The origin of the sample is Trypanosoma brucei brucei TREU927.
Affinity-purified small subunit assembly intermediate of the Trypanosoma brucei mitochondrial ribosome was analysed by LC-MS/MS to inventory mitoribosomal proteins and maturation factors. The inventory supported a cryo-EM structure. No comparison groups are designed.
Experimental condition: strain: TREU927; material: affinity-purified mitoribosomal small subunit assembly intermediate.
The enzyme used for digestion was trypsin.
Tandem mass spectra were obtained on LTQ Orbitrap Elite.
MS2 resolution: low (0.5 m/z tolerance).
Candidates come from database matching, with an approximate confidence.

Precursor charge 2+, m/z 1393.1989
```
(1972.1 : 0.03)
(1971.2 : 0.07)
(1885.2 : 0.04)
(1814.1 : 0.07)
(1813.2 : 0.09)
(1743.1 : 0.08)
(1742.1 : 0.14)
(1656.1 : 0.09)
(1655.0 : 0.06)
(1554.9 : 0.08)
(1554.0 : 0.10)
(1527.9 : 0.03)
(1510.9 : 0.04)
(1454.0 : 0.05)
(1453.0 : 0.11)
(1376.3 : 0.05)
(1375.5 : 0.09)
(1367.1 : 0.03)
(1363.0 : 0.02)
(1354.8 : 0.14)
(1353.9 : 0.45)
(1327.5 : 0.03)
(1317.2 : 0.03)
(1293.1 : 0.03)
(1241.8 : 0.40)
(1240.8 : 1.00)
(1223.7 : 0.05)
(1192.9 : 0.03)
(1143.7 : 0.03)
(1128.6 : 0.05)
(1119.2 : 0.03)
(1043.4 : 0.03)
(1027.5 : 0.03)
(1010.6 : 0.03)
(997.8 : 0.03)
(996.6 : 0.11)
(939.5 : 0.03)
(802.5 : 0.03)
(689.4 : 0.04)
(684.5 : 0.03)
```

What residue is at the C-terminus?
Arginine (R)

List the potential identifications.
  NSAEEGLNSAASTTVLPFGHIQC[+57.0215]LLR | 0.99

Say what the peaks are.
684.5 = b7-NH3; 689.4 = y5; 802.5 = y6; 939.5 = y7; 996.6 = y8; 997.8 = y8 iso1; 1027.5 = b11-NH3; 1043.4 = y19²⁺; 1119.2 = y21-H2O²⁺; 1143.7 = y9; 1192.9 = y22²⁺; 1223.7 = y10-NH3; 1240.8 = y10; 1241.8 = y10 iso1; 1293.1 = y24²⁺; 1353.9 = y11; 1354.8 = y11 iso1; 1453.0 = y12; 1454.0 = y12 iso1; 1527.9 = b16-H2O; 1554.0 = y13; 1554.9 = y13 iso1; 1655.0 = y14; 1742.1 = y15; 1743.1 = y15 iso1; 1813.2 = y16; 1814.1 = y16 iso1; 1971.2 = y18; 1972.1 = y18 iso1